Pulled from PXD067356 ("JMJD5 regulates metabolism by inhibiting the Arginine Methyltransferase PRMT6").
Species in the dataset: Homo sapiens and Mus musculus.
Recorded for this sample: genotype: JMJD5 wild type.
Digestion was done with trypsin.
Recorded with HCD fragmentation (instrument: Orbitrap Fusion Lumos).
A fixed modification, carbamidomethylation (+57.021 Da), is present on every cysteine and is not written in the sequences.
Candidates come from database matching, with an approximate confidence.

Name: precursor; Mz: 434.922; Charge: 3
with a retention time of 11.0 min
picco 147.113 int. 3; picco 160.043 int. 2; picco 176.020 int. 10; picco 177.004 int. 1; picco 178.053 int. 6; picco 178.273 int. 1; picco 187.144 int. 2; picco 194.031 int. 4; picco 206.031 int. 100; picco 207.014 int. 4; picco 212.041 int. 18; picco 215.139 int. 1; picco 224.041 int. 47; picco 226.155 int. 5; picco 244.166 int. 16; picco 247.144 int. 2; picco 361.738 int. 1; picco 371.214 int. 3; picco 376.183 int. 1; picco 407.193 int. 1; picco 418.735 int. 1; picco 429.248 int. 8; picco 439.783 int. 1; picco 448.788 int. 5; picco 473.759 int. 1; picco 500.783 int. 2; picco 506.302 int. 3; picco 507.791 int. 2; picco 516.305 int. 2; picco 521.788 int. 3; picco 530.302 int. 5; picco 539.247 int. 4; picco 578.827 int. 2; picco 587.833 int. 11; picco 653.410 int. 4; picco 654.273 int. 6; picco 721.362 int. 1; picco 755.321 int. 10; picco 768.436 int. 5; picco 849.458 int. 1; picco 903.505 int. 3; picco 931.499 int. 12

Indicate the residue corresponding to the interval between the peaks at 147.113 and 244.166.
Between the peaks lies a gap of 97.053, matching proline (P), for which the residue mass is 97.053.

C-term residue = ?
K, that is, lysine.

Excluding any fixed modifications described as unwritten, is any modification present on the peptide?
None.

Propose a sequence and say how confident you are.
KYDGRTKPIPK, 99%

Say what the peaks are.
y1: 147.11
y2: 244.17
y8++: 448.79
y9++: 506.30
y10++: 587.83
b3: 407.19
b6: 721.36
b7: 849.46
b8++: 473.76
b9++: 530.30
b10++: 578.83
y2-H2O: 226.16
y8-H2O++: 439.78
b9-NH3++: 521.79
precursor-NH3+++: 429.25
Another precursor seems to contribute: ITDYGGDK, 2+, precursor 434.71. Ions: b2 215.14, y4 376.18, y5 539.25, y6 654.27, y7 755.32